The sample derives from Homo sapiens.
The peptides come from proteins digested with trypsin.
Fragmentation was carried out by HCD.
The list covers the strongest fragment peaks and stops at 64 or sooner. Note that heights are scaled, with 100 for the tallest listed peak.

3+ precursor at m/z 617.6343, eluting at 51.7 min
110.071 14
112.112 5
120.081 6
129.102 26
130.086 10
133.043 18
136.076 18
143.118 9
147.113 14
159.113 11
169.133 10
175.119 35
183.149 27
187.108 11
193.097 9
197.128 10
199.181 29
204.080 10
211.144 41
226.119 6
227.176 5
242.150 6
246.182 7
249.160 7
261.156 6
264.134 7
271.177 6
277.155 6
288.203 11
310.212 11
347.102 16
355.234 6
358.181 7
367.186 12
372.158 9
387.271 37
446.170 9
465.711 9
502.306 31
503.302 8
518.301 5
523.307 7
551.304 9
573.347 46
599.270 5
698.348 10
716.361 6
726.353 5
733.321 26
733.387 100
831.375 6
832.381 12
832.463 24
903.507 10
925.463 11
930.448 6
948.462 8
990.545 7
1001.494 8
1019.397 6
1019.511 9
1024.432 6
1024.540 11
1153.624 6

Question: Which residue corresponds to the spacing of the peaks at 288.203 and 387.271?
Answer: The observed gap, 99.068, agrees with the residue mass of valine (V), 99.068.

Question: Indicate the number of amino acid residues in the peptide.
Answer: The peptide is 16 residues long.

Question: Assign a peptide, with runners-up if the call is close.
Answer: {"VSNLHM[+15.9949]YSAVC[+57.0215]ADVIR": "99%"}

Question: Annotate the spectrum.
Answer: 110.071 immonium H, 133.043 immonium C(cam), 136.076 immonium Y, 159.113 a2, 175.119 y1, 187.108 b2, 271.177 y2-NH3, 288.203 y2, 347.102 internal C[+57.0215]AD, 358.181 y6-H2O^2, 367.186 y6^2, 387.271 y3, 446.170 internal VC[+57.0215]AD, 465.711 b8-H2O^2, 502.306 y4

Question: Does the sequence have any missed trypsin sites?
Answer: No, none.